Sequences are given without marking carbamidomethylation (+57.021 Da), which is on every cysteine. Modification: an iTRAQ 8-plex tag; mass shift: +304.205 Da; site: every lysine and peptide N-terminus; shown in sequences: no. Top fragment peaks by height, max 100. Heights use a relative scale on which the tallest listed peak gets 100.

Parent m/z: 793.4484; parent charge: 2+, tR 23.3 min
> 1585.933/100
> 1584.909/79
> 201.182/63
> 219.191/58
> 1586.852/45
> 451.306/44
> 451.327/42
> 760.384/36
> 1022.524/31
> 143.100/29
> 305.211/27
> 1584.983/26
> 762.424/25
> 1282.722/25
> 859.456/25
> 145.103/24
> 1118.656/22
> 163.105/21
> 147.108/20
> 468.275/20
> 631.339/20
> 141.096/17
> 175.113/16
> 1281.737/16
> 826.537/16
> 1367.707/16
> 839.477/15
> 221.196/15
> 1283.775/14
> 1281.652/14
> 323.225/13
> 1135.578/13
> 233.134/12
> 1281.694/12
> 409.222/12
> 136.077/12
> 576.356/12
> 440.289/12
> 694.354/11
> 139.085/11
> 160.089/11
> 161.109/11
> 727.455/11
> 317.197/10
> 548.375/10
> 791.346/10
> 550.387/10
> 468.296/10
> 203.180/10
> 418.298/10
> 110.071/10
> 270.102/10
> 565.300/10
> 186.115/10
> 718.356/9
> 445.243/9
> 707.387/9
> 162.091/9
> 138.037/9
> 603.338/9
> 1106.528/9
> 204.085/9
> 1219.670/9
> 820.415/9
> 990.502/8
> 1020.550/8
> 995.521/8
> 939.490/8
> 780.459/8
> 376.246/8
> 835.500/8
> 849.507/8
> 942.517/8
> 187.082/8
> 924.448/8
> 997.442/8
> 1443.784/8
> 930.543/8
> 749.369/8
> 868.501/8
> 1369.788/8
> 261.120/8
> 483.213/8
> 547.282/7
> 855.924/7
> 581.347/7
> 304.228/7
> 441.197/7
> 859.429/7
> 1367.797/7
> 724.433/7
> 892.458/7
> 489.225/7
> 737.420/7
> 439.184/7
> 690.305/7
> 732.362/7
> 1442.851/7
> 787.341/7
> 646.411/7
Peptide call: YYEVYIK, 90%
PTMs: only the fixed ones
Elemental formula: C63[13C]14H116N14[15N]2O19
Calculated mass: 1584.9013 Da
Bonds covered: 6 of 6
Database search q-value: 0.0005
Annotation:
| m/z | ion |
|---|---|
| 136.077 | immonium Y |
| 440.289 | a1 |
| 451.327 | y1 |
| 468.275 | b1 |
| 603.338 | a2 |
| 631.339 | b2 |
| 727.455 | y3 |
| 760.384 | b3 |
| 826.537 | y4 |
| 859.456 | b4 |
| 1022.524 | b5 |
| 1118.656 | y6 |
| 1135.578 | b6 |

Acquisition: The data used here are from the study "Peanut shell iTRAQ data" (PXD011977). In terms of species, the sample is from Arachis hypogaea. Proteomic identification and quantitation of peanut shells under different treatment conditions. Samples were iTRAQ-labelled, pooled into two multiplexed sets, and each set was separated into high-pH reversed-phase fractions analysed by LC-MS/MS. Conditions of this sample: run type: fraction series; material: shell; extract: high-pH reversed-phase peptide fraction; itraq channels: mixed treatment conditions. Proteolytic enzyme: trypsin. MS/MS acquired on TripleTOF 5600.